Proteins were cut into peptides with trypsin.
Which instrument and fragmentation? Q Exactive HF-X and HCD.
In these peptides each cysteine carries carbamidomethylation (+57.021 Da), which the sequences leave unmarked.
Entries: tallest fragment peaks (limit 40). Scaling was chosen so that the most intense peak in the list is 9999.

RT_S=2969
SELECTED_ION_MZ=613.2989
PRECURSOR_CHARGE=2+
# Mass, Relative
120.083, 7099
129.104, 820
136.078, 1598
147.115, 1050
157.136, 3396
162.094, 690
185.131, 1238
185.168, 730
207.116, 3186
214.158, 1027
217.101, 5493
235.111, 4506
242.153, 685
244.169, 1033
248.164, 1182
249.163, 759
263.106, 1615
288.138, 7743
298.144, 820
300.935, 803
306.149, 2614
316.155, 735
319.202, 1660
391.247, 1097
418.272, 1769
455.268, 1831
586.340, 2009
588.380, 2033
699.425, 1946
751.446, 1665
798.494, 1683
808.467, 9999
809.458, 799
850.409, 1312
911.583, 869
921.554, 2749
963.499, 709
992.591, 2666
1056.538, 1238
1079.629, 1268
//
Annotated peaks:
  147.115 y1
  248.164 y2
  850.409 y8
  963.499 y9
  263.106 b2
  129.104 y1-H2O
  235.111 a2
  120.083 Imm-F
Best match: DFLAEDMGVTK (confidence 90%)
Elemental formula: C53H84N12O19S
Monoisotopic mass: 1224.5696 Da
Precursor mass error: +11.1 ppm
Explained intensity: 21%
Bonds covered: 4 of 10
Residues whose order the peaks leave open: D1-F2, A4-V9